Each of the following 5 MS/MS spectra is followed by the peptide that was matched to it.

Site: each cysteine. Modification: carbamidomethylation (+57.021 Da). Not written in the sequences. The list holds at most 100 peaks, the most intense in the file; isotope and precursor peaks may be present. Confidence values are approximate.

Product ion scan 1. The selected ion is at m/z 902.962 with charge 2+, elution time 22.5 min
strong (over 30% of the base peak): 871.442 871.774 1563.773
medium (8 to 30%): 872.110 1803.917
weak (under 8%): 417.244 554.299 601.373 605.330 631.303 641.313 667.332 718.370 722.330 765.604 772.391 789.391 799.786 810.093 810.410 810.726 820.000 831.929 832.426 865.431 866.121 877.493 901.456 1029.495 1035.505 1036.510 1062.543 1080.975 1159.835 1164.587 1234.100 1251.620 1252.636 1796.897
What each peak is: 417.24 is y3, 601.37 is y5, 877.49 is y7, 1164.59 is y10, 1251.62 is y11, 1563.77 is y15, 831.93 is y16 2+, 554.30 is b7, 641.31 is b8, 832.43 is y16 2+ 13C
Assignment: AAVPSGASTGEFEALELR
P(correct): 90%
Intensity explained: 40%

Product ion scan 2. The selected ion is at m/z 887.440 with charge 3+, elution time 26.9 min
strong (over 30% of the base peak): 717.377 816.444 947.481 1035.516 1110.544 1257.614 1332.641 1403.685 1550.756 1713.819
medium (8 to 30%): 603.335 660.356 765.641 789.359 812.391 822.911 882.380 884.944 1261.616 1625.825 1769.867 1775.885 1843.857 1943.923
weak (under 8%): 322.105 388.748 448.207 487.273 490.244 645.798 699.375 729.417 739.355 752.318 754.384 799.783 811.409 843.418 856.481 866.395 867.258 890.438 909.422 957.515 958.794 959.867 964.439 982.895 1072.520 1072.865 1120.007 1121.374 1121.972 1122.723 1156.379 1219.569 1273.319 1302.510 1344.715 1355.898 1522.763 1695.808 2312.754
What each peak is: 490.24 is y4, 603.34 is y5, 660.36 is y6, 717.38 is y7, 816.44 is y8, 947.48 is y9, 1110.54 is y10, 1257.61 is y11, 1035.52 is b10, 1261.62 is b12, 1332.64 is b13, 1403.69 is b14, 1550.76 is b15, 1713.82 is b16, 1943.92 is b18, 699.38 is y7-H2O, 1695.81 is b16-H2O
Assignment: AILAGEHDDLPEAAFYMVGGIEDVK
P(correct): 90%
Intensity explained: 69%

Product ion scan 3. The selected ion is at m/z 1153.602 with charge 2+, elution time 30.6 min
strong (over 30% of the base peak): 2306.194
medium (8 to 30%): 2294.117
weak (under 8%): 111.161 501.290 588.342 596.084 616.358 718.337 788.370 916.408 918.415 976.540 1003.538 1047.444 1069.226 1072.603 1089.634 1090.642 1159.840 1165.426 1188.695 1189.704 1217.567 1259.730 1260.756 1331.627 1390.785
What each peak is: 588.34 is y6, 976.54 is y9, 1089.63 is y10, 1188.70 is y11, 1259.73 is y12, 1390.79 is y13, 788.37 is b8, 916.41 is b9, 1047.44 is b10, 1217.57 is b12, 1072.60 is y10-NH3, 2306.19 is precursor, 1090.64 is y10 13C, 1189.70 is y11 13C
Assignment: VAMQDATAQMAVLQFISSGLPK
P(correct): 90%
Intensity explained: 70%

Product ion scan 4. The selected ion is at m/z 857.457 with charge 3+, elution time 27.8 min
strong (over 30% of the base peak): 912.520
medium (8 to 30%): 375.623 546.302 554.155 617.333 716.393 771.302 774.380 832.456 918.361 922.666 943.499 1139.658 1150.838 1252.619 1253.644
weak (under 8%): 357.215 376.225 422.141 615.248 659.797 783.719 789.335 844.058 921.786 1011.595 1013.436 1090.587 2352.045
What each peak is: 546.30 is y5, 617.33 is y6, 716.39 is y7, 912.52 is y9, 1011.60 is y10, 1139.66 is y11, 789.34 is b7, 918.36 is b8, 771.30 is b7-H2O, 1013.44 is b9-H2O
Assignment: TSVEDQEELSSLLQVPVVAGTVNR
P(correct): 90%
Intensity explained: 50%

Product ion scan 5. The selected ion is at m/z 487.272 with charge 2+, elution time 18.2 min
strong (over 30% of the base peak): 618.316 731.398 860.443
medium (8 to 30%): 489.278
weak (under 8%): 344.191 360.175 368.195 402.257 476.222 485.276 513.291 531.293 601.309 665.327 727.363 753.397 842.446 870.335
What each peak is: 531.29 is y4, 618.32 is y5, 731.40 is y6, 860.44 is y7, 842.45 is y7-H2O
Assignment: IEISELNR
P(correct): 90%
Intensity explained: 76%

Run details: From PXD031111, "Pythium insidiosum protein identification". The sample derives from Pythium sp. PV So7. The study profiles the secreted/extracellular proteome (secretome) of the human and animal pathogenic oomycete Pythium insidiosum, strain Pi-S, a clinical isolate. Cell-free culture filtrates from cultures grown at ambient (25 °C) and body (37 °C) temperature were analysed in duplicate to find temperature-responsive secreted proteins. The protease here was trypsin. Mass spectrometer used: Bruker Daltonics micrOTOF series.